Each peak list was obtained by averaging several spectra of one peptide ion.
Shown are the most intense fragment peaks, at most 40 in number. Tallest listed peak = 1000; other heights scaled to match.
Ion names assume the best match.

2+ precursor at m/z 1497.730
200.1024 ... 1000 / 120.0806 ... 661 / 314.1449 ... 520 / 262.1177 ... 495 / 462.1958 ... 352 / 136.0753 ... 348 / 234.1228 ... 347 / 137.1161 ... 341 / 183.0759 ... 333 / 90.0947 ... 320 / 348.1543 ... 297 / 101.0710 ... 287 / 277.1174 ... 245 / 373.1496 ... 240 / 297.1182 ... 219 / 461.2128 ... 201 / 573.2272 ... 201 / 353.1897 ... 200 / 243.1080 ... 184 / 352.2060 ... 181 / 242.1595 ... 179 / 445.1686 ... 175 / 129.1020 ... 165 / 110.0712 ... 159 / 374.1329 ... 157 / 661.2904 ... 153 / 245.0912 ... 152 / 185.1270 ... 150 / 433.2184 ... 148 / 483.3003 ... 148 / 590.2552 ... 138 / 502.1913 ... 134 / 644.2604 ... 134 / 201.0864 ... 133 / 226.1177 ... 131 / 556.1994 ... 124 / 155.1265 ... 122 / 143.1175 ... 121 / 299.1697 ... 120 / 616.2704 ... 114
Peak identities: 200.1024 is b2 +AQ | 314.1449 is b3 +N | 461.2128 is b4 +F | 590.2552 is b5 +E | 661.2904 is b6 +A | 183.0759 is b2-NH3 | 297.1182 is b3-NH3 | 573.2272 is b5-NH3 | 644.2604 is b6-NH3 | 433.2184 is a4 | 348.1543 is int(FEA) | 462.1958 is int(NFEA) | 101.0710 is immonium Q | 120.0806 is immonium F | 136.0753 is immonium Y
What it could be: {"AQNFEAVAQ(+0.98)YQFDF(+0.98)GLRPSLAYLQSK(+0.98)": "unlikely, 20%", "AQNFEAVAQYQ(+0.98)FDF(+0.98)GLRPSLAYLQSK(+0.98)": "unlikely, 20%", "AQNFEAVAQYQFDF(+0.98)GLRPSLAYLQ(+0.98)SK(+0.98)": "unlikely, 20%"}
The site of the modification is ambiguous.

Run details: Sample origin: Escherichia coli. Fragmentation: HCD.